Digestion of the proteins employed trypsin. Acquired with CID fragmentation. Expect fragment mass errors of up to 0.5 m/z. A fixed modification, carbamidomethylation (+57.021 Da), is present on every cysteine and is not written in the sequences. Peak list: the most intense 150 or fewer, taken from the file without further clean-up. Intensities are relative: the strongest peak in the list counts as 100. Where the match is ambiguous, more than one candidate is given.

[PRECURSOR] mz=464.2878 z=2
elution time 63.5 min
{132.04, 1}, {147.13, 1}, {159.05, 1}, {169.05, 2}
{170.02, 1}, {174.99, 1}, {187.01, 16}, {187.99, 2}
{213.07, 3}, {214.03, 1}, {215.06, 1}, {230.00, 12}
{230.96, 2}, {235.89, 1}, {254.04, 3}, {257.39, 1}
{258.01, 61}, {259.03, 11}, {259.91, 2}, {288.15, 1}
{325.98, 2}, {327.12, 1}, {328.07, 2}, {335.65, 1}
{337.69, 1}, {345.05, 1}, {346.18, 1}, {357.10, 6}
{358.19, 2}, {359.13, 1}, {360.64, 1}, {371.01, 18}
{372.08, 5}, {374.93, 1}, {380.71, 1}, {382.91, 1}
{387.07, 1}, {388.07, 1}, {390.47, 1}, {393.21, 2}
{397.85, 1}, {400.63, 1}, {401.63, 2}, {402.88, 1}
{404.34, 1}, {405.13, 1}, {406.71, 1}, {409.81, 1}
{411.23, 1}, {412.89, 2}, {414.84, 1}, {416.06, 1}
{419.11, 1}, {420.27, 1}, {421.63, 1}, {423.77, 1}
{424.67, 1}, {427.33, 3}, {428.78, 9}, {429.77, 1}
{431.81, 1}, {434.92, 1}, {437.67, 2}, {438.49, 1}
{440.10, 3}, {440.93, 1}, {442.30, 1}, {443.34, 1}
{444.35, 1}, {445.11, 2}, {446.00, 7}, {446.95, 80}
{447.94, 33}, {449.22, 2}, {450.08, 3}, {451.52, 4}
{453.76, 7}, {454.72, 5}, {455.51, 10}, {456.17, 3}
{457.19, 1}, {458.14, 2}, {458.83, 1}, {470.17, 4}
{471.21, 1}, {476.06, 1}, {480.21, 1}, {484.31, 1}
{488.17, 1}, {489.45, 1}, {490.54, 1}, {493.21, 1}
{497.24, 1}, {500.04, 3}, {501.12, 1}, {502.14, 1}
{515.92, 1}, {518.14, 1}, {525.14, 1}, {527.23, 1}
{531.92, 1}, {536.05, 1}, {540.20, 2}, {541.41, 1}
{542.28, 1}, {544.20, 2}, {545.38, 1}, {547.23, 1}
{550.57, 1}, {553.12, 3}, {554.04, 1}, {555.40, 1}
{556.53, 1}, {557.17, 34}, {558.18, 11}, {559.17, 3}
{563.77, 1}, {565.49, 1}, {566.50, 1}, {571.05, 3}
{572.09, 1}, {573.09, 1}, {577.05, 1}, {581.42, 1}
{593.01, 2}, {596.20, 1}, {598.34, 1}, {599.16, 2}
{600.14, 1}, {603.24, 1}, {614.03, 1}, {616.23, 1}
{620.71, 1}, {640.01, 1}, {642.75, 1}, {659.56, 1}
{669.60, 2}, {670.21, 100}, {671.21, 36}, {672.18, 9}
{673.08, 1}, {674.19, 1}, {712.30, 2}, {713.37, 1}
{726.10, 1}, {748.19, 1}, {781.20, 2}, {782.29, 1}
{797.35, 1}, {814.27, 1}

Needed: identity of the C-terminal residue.
That is lysine (K).

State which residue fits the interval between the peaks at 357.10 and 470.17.
A residue mass of 113.08, that of leucine or isoleucine (L/I), matches the observed gap of 113.07.

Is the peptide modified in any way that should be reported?
None.

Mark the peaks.
230.00 [a2]; 258.01 [b2]; 357.10 [y3]; 358.19 [y3 M+1]; 371.01 [b3]; 372.08 [b3 M+1]; 428.78 [y7(2+)]; 440.10 [b4-H2O]; 440.93 [b4-H2O M+1]; 458.14 [b4]; 470.17 [y4]; 471.21 [y4 M+1]; 553.12 [b5-H2O]; 554.04 [b5-H2O M+1]; 557.17 [y5]; 558.18 [y5 M+1]; 571.05 [b5]; 572.09 [b5 M+1]; 670.21 [y6]; 671.21 [y6 M+1]; 781.20 [b7]; 782.29 [b7 M+1]

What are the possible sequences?
1. AWLSLPIK (very strong)

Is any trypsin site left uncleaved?
No missed sites.

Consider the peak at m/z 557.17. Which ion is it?
Identity of m/z 557.17: y5 - the last 5 residues (SLPIK), charge 1+.

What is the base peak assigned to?
Peak m/z 670.21 -> y6: the last 6 residues (LSLPIK), charge 1+.